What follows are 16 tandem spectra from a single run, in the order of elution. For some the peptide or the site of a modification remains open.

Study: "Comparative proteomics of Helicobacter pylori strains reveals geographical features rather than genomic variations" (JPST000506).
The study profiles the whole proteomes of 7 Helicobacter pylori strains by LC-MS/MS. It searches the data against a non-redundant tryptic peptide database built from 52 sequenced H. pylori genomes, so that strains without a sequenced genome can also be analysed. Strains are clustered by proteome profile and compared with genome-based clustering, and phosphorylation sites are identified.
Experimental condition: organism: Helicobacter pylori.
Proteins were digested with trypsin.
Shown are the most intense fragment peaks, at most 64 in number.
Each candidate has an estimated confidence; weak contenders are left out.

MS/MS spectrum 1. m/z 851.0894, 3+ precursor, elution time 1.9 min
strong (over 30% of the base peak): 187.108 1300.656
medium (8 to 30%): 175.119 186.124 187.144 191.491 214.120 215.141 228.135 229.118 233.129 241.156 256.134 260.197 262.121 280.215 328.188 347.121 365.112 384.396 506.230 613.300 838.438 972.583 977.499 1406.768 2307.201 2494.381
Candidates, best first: no peptide assigned

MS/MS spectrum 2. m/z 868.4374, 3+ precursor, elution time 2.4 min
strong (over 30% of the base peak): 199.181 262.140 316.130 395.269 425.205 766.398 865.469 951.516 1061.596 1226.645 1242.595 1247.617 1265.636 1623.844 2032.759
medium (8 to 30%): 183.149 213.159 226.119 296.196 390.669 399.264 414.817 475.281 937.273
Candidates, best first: unassigned

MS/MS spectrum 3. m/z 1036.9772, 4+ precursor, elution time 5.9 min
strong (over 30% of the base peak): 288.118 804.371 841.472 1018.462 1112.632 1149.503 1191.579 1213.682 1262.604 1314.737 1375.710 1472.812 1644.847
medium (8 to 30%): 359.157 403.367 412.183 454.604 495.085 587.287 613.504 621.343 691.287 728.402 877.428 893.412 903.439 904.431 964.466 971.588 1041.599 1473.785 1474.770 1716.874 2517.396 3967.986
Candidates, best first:
* YHDQFIVDMIQGGAGTSTNMNM[+15.9949]NEVIANLALEYM[+15.9949]GHK 0.45
* YHDQFIVDMIQGGAGTSTNM[+15.9949]NMNEVIANLALEYM[+15.9949]GHK 0.45
The fragments leave the site open.
Marked peaks for the leading candidate: b10 = 1262.604, b9 = 1149.503, b8 = 1018.462, b6 = 804.371, y12 = 1375.710, y10 = 1191.579, y8 = 964.466, y7 = 893.412, b5 = 691.287, b7 = 903.439, y13 = 1474.770, y10-H2O 2+ = 587.287

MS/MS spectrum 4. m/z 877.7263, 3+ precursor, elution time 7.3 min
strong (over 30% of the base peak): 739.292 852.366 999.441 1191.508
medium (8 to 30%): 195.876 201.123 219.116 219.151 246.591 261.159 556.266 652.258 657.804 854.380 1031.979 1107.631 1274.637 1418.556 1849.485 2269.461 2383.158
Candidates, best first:
* FVAFGGDGASYDIGFQFISGC[+57.0215]MER 0.60
* something else 0.40
Marked peaks: y6 = 739.292, y8 = 999.441, y7 = 852.366, y5 = 652.258, a2 = 219.151, int(FI) = 261.159, int(IS) = 201.123

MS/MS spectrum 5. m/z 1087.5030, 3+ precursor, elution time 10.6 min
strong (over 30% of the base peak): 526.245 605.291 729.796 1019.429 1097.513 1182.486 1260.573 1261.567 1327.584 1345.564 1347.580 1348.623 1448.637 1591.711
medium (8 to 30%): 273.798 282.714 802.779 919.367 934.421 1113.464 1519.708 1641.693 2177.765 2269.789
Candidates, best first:
* FAYSHYDEVSQMVIAATSYYTDINTENK 0.90
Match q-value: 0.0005
Marked peaks: y9 = 1097.513, y12 = 1448.637, y11 = 1347.580, y10 isotope = 1261.567, y10 = 1260.573, b12 2+ = 729.796, y5 = 605.291, b11 = 1327.584, y13 = 1519.708

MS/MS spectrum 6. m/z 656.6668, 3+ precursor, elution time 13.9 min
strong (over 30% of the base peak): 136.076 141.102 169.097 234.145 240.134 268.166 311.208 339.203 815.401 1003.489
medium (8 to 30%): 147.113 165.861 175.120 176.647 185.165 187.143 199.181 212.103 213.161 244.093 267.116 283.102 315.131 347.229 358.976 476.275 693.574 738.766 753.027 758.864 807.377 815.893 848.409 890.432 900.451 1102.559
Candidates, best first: unknown

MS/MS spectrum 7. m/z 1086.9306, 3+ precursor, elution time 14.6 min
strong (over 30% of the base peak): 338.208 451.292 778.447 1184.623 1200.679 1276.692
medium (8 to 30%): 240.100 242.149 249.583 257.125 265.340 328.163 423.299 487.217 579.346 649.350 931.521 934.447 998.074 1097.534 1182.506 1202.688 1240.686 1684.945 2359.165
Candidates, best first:
* [-17.0265]-QILIQEALGSNDPIVYAHLPIILDETSGKK 0.60
* something else 0.40
Marked peaks: y11 = 1200.679, b4 = 451.292, b3 = 338.208, y15 = 1684.945, a4 = 423.299, y23 2+ = 1240.686, b9-H2O = 931.521, int(ALG) = 242.149, b5 = 579.346, y6 = 649.350

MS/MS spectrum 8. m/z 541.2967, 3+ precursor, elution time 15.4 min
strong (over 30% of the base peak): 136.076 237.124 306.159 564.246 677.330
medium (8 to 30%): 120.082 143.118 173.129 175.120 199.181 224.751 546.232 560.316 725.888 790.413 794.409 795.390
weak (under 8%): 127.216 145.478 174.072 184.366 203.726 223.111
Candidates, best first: unknown

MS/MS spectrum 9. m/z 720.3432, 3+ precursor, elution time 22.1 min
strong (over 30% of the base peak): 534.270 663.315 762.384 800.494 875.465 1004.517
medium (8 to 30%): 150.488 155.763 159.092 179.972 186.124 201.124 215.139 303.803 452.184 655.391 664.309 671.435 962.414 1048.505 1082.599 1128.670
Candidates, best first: unknown

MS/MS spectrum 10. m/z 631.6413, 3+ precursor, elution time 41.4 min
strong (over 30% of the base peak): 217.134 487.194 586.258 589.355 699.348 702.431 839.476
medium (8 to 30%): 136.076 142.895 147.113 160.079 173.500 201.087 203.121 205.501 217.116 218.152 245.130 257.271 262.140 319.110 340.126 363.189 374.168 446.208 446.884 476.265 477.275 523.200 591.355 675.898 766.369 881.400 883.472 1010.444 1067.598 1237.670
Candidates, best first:
* DSHFVILAEDGNTFEAK 0.99
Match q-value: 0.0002
Marked peaks: b6 = 699.348, b5 = 586.258, b4 = 487.194, y9 = 1010.444, y7 = 766.369, y8 = 881.400, y1 = 147.113, b3 = 340.126, b8 = 883.472, y2 = 218.152

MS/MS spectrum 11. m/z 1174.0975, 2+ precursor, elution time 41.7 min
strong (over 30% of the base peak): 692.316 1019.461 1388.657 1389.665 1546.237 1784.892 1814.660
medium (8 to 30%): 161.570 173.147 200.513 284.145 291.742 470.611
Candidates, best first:
* FGVSATPTVVAGAAVAGGAAAESEEK 0.60
* something else 0.40
Marked peaks: y20 = 1784.892, y16 isotope = 1389.665, y11 = 1019.461, y16 = 1388.657, y6 = 692.316

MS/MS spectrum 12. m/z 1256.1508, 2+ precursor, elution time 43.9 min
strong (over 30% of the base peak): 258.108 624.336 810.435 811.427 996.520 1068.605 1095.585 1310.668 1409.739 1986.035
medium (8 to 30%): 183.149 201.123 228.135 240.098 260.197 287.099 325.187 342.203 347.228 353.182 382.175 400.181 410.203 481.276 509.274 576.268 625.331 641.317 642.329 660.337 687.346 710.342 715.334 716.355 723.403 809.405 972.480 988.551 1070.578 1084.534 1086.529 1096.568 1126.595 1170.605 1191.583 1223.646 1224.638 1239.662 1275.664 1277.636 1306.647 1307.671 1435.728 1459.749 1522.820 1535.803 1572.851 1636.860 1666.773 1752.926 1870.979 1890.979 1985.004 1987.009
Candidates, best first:
* EQIGVNSFNLVSQVWSVYNSLK 0.99
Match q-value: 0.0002
Marked peaks: y11 = 1310.668, y8 = 996.520, y5 = 624.336, y12 = 1409.739, y7 = 810.435, b2 = 258.108, y9 = 1095.585, b10-H2O = 1084.534, b3-H2O = 353.182, b2-H2O = 240.098, b4-H2O = 410.203, y14 = 1636.860, y13 = 1522.820, y6 = 723.403, y17 = 1985.004, y16 = 1870.979, b5-H2O = 509.274, y10 = 1223.646, y2 = 260.197, y3 = 347.228, int(SL) = 201.123, int(NL) = 228.135, b7-H2O = 710.342, b6 = 641.317

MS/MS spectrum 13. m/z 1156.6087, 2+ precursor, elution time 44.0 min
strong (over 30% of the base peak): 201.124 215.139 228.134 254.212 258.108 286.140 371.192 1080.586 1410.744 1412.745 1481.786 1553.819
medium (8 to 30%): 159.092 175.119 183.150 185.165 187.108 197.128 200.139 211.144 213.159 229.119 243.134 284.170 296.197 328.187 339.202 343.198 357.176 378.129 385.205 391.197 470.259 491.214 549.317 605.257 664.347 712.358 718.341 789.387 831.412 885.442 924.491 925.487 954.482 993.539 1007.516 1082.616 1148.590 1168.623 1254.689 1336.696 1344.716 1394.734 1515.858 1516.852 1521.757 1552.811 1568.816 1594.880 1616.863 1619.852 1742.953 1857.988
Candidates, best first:
* LNIDDFIAPLFVIESDSYIK 0.90
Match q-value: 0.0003
Marked peaks: y12 = 1410.744, y13 = 1481.786, b2 = 228.134, int(IDDF) = 491.214, y14 = 1594.880, y8 = 954.482, b6 = 718.341, b8-NH3 = 885.442, int(DDF) = 378.129, b7 = 831.412, y6 = 712.358, a2 = 200.139

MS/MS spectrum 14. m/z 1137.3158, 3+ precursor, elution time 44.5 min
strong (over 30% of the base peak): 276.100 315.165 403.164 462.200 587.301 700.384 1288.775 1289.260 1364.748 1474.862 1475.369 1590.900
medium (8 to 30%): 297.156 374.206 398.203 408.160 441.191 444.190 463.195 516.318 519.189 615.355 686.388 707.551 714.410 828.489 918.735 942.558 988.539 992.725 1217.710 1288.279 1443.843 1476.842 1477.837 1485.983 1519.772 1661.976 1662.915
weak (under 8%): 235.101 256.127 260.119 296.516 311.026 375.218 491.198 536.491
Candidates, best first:
* SVQM[+15.9949]PYLGLAVFSLLLALIM[+15.9949]YLLKLPDVEK 0.45
* SVQM[+15.9949]PYLGLAVFSLILALIM[+15.9949]YLLKLPDVEK 0.45
I/L variants: identical fragment masses.
Marked peaks for the leading candidate: y5 = 587.301, b3 = 315.165, y26 2+ isotope = 1475.369, b4 = 462.200, y23 2+ isotope = 1288.775, int(QM[+15.9949]) = 276.100, y6 = 700.384, y11 = 1364.748, y26 2+ = 1474.862, y13 = 1590.900, y14 = 1661.976, y12 = 1477.837, y23 2+ = 1288.279, y7 = 828.489, int(PYL) = 374.206, y10 = 1217.710, b4-CH4SO = 398.203, b4-H2O = 444.190, int(M[+15.9949]PY) = 408.160, b3-H2O = 297.156, y3 = 375.218

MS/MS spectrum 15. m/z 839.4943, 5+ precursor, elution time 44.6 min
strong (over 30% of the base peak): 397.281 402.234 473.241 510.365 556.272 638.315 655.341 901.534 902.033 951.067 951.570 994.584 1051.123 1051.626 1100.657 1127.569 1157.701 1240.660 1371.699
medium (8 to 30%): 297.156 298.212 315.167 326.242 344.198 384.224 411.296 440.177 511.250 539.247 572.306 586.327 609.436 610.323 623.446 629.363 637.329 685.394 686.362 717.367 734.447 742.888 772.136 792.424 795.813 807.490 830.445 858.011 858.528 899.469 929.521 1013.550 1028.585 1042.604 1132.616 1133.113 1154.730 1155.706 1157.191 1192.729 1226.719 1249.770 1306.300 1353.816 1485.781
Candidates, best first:
* GDGLNVVPFIDIMLVLLAIVLSVSTFIAQGKIKVSLPNAK 0.90
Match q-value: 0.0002
Marked peaks: y20 2+ isotope = 1051.626, y19 2+ = 994.584, y20 2+ = 1051.123, y17 2+ isotope = 902.033, b7 = 655.341, y21 2+ = 1100.657, int(PFID) = 473.241, y17 2+ = 901.534, int(VLLA) = 397.281, b11 = 1127.569, y22 2+ isotope = 1157.701, y18 2+ isotope = 951.570, b12 = 1240.660, b6 = 556.272, y18 2+ = 951.067, b13 = 1371.699, b7-NH3 = 638.315, int(LLA) = 298.212, y23 2+ = 1192.729, y20-NH3 2+ = 1042.604, b6-NH3 = 539.247, y22 2+ = 1157.191, y16 2+ = 858.011, int(LVL) = 326.242, int(PFIDI) = 586.327, int(PFIDIM) = 717.367, b7-H2O = 637.329, y3-NH3 = 315.167, y13 = 1353.816, b9 = 899.469, y15 2+ = 807.490, int(GLNV) = 384.224, int(LLAI) = 411.296, b5-NH3 = 440.177, int(VPF) = 344.198, y6 = 629.363, y11 = 1154.730

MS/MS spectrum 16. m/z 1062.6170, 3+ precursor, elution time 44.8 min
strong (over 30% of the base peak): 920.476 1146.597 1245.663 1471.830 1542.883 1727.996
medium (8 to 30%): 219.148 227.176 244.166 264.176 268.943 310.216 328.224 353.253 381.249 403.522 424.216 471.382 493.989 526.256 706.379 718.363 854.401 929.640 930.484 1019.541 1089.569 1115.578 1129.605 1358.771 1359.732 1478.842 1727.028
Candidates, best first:
* LITASSFVETLALIAIALLVGTFLSHLM[+15.9949]PK 0.90
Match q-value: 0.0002
Marked peaks: y10 = 1146.597, y11 = 1245.663, y13 = 1471.830, y14 = 1542.883, y12 = 1358.771, b4-H2O = 381.249, b9-H2O = 930.484, b2 = 227.176, y9 = 1089.569, b3-H2O = 310.216, y2 = 244.166, b3 = 328.224